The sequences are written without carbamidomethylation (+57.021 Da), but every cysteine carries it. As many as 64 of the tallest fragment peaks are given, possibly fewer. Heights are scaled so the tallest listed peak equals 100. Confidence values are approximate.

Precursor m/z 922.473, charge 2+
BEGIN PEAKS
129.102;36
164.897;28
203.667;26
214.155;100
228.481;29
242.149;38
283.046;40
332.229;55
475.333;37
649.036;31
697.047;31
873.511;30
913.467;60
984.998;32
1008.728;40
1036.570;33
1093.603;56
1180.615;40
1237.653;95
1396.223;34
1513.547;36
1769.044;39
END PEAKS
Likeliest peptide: QIMSFGSGYGGNSLLGKK (0.90)
Formula: C81H130N22O25S | Theoretical neutral mass: 1842.9298 Da | Intensity explained: 57% | Backbone bonds with an ion: 7 of 17 | Organism: Sparus aurata | Observed mass: 1842.931 Da | Order not shown by the fragments: Q1-I2, M3-F5, G10-L15, G16-K18
Ion assignments:
BEGIN PEAKS
129.102;36 y1-H2O
164.897;28 ?
203.667;26 ?
214.155;100 a2
228.481;29 ?
242.149;38 b2
283.046;40 ?
332.229;55 y3
475.333;37 ?
649.036;31 ?
697.047;31 ?
873.511;30 y9
913.467;60 prec-H2O++
984.998;32 ?
1008.728;40 ?
1036.570;33 y10
1093.603;56 y11
1180.615;40 y12
1237.653;95 y13
1396.223;34 ?
1513.547;36 ?
1769.044;39 ?
END PEAKS

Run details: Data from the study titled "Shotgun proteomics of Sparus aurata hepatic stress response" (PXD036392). Sample from Sparus aurata. Experimental condition: material: liver; trial: overcrowding; time: 54 days. The enzyme used for digestion was trypsin. Instrument used: Q Exactive.